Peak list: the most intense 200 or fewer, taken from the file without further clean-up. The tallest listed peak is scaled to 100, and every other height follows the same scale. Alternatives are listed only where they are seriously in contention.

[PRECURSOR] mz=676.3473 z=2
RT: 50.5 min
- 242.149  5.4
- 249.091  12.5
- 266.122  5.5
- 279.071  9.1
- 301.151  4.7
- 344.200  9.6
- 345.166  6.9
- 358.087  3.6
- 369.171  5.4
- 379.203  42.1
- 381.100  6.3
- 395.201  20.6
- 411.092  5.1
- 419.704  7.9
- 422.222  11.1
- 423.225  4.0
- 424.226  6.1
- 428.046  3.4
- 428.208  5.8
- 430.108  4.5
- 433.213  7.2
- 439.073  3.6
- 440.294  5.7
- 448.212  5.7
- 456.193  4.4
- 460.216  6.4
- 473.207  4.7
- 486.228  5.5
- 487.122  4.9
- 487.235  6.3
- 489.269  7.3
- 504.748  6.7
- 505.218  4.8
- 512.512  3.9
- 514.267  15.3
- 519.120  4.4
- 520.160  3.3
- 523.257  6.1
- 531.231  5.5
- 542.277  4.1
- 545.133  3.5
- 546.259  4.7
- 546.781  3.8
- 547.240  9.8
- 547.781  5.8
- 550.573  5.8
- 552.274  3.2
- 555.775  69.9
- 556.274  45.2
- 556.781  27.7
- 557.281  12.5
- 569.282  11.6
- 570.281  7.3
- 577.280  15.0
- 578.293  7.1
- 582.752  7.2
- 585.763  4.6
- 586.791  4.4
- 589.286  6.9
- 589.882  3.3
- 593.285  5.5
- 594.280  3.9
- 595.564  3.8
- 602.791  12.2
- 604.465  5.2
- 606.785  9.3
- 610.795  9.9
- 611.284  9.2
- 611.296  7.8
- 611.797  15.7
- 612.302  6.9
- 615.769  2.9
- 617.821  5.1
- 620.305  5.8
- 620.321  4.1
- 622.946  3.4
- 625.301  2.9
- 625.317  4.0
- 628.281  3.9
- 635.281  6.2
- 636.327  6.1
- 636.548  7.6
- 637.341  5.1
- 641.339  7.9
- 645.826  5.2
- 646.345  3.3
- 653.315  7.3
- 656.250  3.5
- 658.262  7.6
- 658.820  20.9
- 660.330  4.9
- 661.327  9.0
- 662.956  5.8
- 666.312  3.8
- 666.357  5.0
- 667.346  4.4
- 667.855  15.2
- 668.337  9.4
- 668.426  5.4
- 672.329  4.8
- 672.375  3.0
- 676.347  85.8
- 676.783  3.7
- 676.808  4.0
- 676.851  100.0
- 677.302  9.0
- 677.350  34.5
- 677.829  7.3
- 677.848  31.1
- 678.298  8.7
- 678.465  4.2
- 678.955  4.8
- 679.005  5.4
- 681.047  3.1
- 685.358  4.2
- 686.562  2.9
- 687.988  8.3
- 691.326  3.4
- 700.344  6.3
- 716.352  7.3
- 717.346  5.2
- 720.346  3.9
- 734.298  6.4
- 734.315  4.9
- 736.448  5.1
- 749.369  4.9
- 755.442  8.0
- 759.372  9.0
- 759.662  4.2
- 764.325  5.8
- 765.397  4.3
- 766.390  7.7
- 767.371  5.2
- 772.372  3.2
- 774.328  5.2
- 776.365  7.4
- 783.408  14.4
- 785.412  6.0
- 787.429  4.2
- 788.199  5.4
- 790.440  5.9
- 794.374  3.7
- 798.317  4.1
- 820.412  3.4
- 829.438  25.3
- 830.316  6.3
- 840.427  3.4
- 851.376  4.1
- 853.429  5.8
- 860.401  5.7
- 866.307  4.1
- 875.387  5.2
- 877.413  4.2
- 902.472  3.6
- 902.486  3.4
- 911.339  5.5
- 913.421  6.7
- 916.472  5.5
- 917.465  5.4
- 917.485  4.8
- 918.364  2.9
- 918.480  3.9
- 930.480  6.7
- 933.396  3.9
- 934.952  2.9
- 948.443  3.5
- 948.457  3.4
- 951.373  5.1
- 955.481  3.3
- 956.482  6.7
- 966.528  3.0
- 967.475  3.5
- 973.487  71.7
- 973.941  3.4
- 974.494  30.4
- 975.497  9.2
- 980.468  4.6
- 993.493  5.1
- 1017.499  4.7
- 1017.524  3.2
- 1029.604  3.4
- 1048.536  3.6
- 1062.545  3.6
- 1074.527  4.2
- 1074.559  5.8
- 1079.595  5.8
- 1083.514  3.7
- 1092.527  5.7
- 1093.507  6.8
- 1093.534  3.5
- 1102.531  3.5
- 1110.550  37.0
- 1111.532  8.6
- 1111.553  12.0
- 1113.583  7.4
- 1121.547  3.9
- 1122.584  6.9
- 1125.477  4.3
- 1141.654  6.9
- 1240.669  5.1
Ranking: {"LQHGSLFFSTSK": 0.99}
PTMs: none | Chemical formula: C62H94N16O18 | Error: -9.7 ppm | Explained intensity: 48% | Bonds covered: 8 of 11 | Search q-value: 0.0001 | Cleavage: one end was not made by the enzyme
Assigned peaks: {"242.149": "b2", "379.203": "b3", "395.201": "internal HGSL", "422.222": "y4", "423.225": "y4 isotope", "523.257": "b5", "546.781": "y10-H2O²⁺", "555.775": "y10²⁺", "556.274": "y10²⁺ isotope", "556.781": "y10²⁺ 2nd isotope", "557.281": "y10²⁺ 3rd isotope", "569.282": "y5", "570.281": "y5 isotope", "594.280": "b11-H2O²⁺", "610.795": "y11-H2O²⁺", "611.284": "y11-NH3²⁺", "611.296": "y11-H2O²⁺ isotope", "667.346": "precursor-H2O²⁺", "676.347": "precursor²⁺", "676.851": "precursor²⁺ isotope", "677.350": "precursor²⁺ 2nd isotope", "677.848": "precursor²⁺ 3rd isotope", "716.352": "y6", "765.397": "b7-H2O", "766.390": "b7-NH3", "783.408": "b7", "829.438": "y7", "902.486": "a8", "916.472": "y8", "930.480": "b8", "955.481": "y9-H2O", "956.482": "y9-NH3", "973.487": "y9", "974.494": "y9 isotope", "975.497": "y9 2nd isotope", "1017.499": "b9", "1092.527": "y10-H2O", "1093.507": "y10-NH3", "1093.534": "y10-H2O isotope", "1110.550": "y10", "1111.553": "y10 isotope"}

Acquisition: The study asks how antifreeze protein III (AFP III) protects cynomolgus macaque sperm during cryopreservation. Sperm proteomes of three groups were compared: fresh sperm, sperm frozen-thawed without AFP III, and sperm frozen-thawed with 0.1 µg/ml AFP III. Digestion protease: trypsin. Note that the instrument was timsTOF Pro.